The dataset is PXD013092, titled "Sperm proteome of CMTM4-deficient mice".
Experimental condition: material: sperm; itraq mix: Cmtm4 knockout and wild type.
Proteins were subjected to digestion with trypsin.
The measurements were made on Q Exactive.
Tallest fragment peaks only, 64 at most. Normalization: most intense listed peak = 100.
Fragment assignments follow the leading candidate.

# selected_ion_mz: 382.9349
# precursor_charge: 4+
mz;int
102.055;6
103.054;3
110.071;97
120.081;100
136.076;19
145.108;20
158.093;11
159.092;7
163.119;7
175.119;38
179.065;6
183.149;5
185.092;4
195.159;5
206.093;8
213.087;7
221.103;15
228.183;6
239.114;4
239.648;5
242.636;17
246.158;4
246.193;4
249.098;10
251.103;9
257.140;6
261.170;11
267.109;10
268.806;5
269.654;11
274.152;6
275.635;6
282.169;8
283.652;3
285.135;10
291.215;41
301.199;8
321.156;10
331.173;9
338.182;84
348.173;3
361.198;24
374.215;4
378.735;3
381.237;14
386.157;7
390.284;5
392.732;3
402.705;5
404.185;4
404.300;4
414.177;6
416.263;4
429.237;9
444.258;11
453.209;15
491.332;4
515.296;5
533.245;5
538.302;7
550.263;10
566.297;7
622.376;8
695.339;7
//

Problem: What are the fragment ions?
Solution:
102.06,imm E
110.07,imm H
120.08,imm F
136.08,imm Y
145.11,cleaved tag
158.09,y1-NH3
175.12,y1
185.09,int. PD-CO
213.09,int. PD
239.11,int. HE-CO
249.10,int. HE-H2O
257.14,int. FH-CO
267.11,int. HE
275.64,y4++
282.17,b1
283.65,b3++
285.14,int. FH
321.16,y2-NH3
338.18,y2
348.17,b4++
414.18,int. FHE
429.24,b2
453.21,y3
538.30,a3
550.26,y4
566.30,b3
695.34,b4

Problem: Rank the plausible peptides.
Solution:
  (itraq4)-HFHEHFPDYR - 99%